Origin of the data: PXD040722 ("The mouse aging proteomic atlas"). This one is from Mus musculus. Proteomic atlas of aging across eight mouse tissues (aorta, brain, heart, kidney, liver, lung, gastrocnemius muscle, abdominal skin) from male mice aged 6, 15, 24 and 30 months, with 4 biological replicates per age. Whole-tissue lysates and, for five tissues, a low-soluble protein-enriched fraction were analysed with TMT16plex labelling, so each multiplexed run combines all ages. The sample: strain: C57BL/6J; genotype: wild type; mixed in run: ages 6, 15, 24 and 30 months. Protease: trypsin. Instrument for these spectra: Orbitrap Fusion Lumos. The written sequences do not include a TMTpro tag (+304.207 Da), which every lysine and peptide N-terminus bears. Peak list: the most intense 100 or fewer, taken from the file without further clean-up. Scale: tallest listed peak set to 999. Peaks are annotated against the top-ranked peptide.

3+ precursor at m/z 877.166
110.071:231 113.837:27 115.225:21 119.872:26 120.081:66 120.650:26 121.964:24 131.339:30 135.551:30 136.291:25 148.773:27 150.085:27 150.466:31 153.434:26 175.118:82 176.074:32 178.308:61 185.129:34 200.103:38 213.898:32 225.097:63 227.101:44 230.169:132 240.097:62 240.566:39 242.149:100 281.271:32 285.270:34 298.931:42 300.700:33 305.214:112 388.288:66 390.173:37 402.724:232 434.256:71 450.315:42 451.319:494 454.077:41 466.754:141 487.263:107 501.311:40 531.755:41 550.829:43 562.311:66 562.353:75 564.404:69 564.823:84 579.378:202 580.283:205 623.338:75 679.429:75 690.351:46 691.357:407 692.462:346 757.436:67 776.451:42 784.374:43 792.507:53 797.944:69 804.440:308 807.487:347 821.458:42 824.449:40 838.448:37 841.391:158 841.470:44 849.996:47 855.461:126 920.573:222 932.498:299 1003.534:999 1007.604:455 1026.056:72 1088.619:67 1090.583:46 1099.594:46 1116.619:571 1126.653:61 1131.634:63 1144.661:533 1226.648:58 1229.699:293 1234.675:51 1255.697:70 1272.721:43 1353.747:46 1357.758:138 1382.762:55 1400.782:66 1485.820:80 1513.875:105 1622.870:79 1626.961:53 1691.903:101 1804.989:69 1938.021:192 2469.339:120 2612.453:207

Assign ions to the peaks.
110.071 (immonium H); 185.129 (int(AI)); 200.103 (int(QA)); 225.097 (int(HS)); 242.149 (int(LQ)); 305.214 (whole tag); 434.256 (b1); 451.319 (y1); 562.311 (b2); 562.353 (y2-NH3); 579.378 (y2); 691.357 (b3); 692.462 (y3); 757.436 (y10++); 776.451 (a4); 804.440 (b4); 807.487 (y4); 855.461 (b12++); 920.573 (y5); 932.498 (b5); 1003.534 (b6); 1007.604 (y6); 1026.056 (b15++); 1088.619 (a7); 1099.594 (b7-NH3); 1116.619 (b7); 1126.653 (y7-H2O); 1144.661 (y7); 1229.699 (b8); 1255.697 (y8-NH3); 1272.721 (y8); 1357.758 (b9); 1382.762 (y9-H2O); 1400.782 (y9); 1485.820 (b10); 1513.875 (y10); 1622.870 (b11); 1626.961 (y11); 1691.903 (b12-H2O); 1804.989 (b13-H2O); 1938.021 (b14)

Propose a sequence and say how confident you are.
* EQELQAIIQQHSIDLQK, 99%